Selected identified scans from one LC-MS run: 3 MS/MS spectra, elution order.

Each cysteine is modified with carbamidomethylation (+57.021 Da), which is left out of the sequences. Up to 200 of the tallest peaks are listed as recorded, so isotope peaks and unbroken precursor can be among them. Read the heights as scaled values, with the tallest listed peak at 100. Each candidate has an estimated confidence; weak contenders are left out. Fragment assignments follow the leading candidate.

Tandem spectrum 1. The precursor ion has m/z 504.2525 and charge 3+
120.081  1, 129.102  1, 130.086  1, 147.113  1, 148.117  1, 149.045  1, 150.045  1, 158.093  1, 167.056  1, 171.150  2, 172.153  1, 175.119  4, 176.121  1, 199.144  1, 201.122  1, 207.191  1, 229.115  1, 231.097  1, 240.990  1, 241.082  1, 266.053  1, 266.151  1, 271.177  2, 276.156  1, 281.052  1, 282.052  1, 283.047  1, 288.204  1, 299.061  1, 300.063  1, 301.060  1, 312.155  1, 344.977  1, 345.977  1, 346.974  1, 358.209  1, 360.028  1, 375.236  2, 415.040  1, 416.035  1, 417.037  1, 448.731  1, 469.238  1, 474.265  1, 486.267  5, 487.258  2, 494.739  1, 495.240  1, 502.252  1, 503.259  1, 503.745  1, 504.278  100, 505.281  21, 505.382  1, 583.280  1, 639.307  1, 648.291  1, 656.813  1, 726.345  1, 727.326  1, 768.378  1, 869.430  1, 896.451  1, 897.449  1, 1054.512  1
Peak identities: 147.113 [y_1], 276.156 [y_2], 502.252 [y_4], 639.307 [y_5], 726.345 [y_6], 896.451 [y_8], 448.731 [y_8 2+], 1054.512 [y_10], 656.813 [y_12 2+], 199.144 [b_2], 129.102 [y_1-H2O], 130.086 [y_1-NH3], 583.280 [y_11-H2O 2+], 648.291 [y_12-NH3 2+], 171.150 [a_2], 172.153 [a_2 iso1], 503.259 [y_4 iso1], 897.449 [y_8 iso1]
Possible peptides:
- VVEEGTGISHPQ(deam)EK | fairly confident

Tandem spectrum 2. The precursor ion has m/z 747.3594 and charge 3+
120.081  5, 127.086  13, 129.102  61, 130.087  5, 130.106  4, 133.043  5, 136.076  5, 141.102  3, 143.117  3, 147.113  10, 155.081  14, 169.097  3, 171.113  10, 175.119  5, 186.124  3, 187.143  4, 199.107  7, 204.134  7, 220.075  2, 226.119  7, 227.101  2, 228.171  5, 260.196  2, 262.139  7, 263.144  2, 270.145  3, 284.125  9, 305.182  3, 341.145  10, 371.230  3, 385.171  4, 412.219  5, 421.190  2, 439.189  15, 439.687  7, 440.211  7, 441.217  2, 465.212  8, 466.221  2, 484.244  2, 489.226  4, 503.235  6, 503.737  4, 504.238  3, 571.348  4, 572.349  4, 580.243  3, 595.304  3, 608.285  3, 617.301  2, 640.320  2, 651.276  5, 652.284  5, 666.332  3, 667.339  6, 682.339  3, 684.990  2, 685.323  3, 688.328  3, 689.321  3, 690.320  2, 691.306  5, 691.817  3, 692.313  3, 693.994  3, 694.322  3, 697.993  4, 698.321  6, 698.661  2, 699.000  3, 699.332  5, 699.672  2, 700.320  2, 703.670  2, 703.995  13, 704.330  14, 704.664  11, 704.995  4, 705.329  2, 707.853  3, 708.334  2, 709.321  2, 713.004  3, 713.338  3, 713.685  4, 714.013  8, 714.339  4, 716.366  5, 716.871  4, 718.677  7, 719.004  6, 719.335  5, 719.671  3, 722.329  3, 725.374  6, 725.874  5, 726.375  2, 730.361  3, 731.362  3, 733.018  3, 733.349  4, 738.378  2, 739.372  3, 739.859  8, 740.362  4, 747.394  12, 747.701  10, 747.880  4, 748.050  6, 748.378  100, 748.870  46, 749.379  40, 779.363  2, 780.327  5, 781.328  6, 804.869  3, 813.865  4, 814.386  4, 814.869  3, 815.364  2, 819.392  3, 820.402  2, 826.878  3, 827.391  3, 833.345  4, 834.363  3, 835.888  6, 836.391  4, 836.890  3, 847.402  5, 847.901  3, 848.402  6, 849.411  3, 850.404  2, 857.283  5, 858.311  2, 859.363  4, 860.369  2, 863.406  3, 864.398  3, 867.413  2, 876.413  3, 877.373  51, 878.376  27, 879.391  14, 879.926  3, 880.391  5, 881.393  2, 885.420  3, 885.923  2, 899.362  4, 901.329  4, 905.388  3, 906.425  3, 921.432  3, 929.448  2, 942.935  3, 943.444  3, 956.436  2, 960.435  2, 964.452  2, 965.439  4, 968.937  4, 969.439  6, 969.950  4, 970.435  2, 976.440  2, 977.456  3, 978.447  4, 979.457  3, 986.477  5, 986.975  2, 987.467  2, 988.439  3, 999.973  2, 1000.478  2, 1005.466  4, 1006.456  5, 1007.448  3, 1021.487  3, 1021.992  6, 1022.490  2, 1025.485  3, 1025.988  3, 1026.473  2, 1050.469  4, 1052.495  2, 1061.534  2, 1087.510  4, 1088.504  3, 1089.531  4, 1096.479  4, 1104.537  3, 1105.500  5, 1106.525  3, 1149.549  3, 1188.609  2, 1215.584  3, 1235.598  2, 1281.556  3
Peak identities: 147.113 [y_1], 204.134 [y_2], 305.182 [y_3], 465.212 [y_4], 580.243 [y_5], 651.276 [y_6], 877.373 [y_8], 439.189 [y_8 2+], 1005.466 [y_9], 503.235 [y_9 2+], 1104.537 [y_10], 1021.487 [y_19 2+], 199.107 [b_2], 270.145 [b_3], 385.171 [b_4], 484.244 [b_5], 129.102 [y_1-H2O], 130.087 [y_1-NH3], 186.124 [y_2-H2O], 859.363 [y_8-H2O], 988.439 [y_9-NH3], 1087.510 [y_10-NH3], 819.392 [y_15-H2O 2+], 977.456 [y_18-NH3 2+], 879.926 [b_17-NH3 2+], 171.113 [a_2], 284.125 [internal PAD], 133.043 [C(cam) immonium], 130.106 [y_1-H2O iso1], 439.687 [y_8 2+ iso1], 503.737 [y_9 2+ iso1], 504.238 [y_9 2+ iso2], 652.284 [y_6 iso1], 860.369 [y_8-H2O iso1], 878.376 [y_8 iso1], 1021.992 [y_19 2+ iso1], 1022.490 [y_19 2+ iso2], 1088.504 [y_10-NH3 iso1]
Possible peptides:
- TPADVTTLSVEVKPEADCTGK, carrying a sodium ion in place of a proton (+21.982 Da) at an undetermined site | fairly confident

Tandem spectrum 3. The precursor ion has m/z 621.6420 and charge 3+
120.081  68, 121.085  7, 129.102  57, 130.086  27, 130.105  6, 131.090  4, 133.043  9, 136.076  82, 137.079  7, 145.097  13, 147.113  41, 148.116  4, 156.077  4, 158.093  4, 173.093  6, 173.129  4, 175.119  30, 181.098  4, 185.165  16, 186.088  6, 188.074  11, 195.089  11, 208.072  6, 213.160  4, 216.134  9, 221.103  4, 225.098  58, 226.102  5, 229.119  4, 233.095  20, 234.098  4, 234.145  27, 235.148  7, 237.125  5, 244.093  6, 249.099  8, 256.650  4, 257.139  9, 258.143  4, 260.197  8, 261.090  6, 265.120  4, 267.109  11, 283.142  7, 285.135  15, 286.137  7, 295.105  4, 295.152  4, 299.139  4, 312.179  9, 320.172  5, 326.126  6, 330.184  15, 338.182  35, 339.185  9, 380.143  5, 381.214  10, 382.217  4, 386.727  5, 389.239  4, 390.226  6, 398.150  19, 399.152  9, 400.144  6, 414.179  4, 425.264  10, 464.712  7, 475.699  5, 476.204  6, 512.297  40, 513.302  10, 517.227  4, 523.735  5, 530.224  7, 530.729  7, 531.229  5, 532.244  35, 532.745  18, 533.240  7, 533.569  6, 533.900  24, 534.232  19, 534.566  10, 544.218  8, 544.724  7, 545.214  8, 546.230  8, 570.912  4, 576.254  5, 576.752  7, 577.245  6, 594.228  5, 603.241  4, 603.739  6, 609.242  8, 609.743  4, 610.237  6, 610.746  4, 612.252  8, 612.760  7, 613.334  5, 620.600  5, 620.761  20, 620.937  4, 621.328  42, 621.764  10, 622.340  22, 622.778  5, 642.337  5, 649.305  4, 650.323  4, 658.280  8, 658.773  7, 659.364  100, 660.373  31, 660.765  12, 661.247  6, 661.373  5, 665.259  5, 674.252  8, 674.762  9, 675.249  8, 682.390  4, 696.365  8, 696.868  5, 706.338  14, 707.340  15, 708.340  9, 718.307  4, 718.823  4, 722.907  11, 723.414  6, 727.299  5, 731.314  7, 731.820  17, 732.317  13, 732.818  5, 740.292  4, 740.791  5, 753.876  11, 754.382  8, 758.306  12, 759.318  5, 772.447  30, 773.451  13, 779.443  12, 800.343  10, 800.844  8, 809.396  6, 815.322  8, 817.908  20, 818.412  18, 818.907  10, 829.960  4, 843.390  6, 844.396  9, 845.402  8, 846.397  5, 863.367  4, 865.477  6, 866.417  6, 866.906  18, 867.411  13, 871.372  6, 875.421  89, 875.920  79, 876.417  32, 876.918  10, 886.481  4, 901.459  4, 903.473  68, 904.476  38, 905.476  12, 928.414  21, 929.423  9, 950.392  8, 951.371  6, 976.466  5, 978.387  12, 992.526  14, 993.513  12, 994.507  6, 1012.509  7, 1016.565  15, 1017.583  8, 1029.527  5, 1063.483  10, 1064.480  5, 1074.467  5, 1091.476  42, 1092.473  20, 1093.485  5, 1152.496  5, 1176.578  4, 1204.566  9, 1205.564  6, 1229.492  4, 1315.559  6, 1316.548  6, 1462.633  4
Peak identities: 175.119 [y_1], 312.179 [y_2], 425.264 [y_3], 512.297 [y_4], 256.650 [y_4 2+], 659.364 [y_5], 330.184 [y_5 2+], 772.447 [y_6], 386.727 [y_6 2+], 992.526 [y_8], 696.365 [y_11 2+], 753.876 [y_12 2+], 817.908 [y_13 2+], 875.421 [y_14 2+], 229.119 [b_2], 928.414 [b_8], 464.712 [b_8 2+], 1091.476 [b_9], 1204.566 [b_10], 158.093 [y_1-NH3], 295.152 [y_2-NH3], 642.337 [y_5-NH3], 809.396 [y_13-NH3 2+], 866.417 [y_14-H2O 2+], 866.906 [y_14-NH3 2+], 1063.483 [a_9], 320.172 [internal SLH-H2O], 338.182 [internal SLH], 120.081 [F immonium], 136.076 [Y immonium], 121.085 [F immonium iso1], 137.079 [Y immonium iso1], 339.185 [internal SLH iso1], 513.302 [y_4 iso1], 660.373 [y_5 iso1], 661.373 [y_5 iso2], 696.868 [y_11 2+ iso1], 754.382 [y_12 2+ iso1], 773.451 [y_6 iso1], 818.412 [y_13 2+ iso1], 818.907 [y_13 2+ iso2], 867.411 [y_14-NH3 2+ iso1], 875.920 [y_14 2+ iso1], 876.417 [y_14 2+ iso2], 876.918 [y_14 2+ iso3], 929.423 [b_8 iso1], 1064.480 [a_9 iso1], 1092.473 [b_9 iso1], 1093.485 [b_9 iso2], 1205.564 [b_10 iso1]
Possible peptides:
- IN(deam)QDRQDGYIFSLHR | confident

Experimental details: Sampled organism(s): Dicentrarchus labrax. Sample conditions: material: blood serum. Proteins were digested with trypsin. Measured on Orbitrap Exploris 480.